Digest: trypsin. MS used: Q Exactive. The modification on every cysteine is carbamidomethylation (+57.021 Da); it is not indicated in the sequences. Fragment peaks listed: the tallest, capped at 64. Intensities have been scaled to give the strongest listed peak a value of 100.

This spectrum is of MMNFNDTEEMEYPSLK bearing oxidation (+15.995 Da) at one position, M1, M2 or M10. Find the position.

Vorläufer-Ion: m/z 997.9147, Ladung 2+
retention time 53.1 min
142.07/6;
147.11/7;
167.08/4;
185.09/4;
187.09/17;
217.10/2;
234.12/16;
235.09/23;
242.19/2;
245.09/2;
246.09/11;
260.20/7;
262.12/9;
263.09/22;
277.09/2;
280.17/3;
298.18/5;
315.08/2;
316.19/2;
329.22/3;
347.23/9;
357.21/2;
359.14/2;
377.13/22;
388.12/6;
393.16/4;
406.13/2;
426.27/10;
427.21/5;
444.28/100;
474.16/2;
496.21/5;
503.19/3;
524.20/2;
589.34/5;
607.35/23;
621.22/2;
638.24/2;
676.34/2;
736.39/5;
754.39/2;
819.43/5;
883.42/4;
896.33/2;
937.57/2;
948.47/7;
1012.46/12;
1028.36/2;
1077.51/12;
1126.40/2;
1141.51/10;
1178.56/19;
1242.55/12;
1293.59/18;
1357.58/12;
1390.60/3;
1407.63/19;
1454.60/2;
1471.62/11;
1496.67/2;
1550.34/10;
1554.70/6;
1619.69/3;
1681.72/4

b2 at 263.09, b3 at 377.13 and y10 at 1242.55 can be explained by M10 but not by M2. M10 fits b2 at 263.09, b3 at 377.13 and y10 at 1242.55; the alternative, M1, fails to. The site is M10: MMNFNDTEEM(ox)EYPSLK.

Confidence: 0.99
Ions assigned: 147.11 is y1, 167.08 is int(PS-H2O), 185.09 is int(PS), 234.12 is int(NF-CO), 235.09 is a2, 242.19 is y2-H2O, 246.09 is int(MN), 260.20 is y2, 262.12 is int(NF), 263.09 is b2, 277.09 is int(EM(ox)), 280.17 is int(PSL-H2O), 298.18 is int(PSL), 329.22 is y3-H2O, 347.23 is y3, 377.13 is b3, 388.12 is int(EEM(ox)-H2O), 393.16 is int(MNF), 406.13 is int(EEM(ox)), 426.27 is y4-H2O, 444.28 is y4, 496.21 is a4, 524.20 is b4, 589.34 is y5-H2O, 607.35 is y5, 621.22 is b5-NH3, 638.24 is b5, 736.39 is y6, 819.43 is y7-CH4SO, 883.42 is y7, 948.47 is y8-CH4SO, 1012.46 is y8, 1077.51 is y9-CH4SO, 1141.51 is y9, 1178.56 is y10-CH4SO, 1242.55 is y10, 1293.59 is y11-CH4SO, 1357.58 is y11, 1407.63 is y12-CH4SO, 1454.60 is y12-NH3, 1471.62 is y12, 1554.70 is y13-CH4SO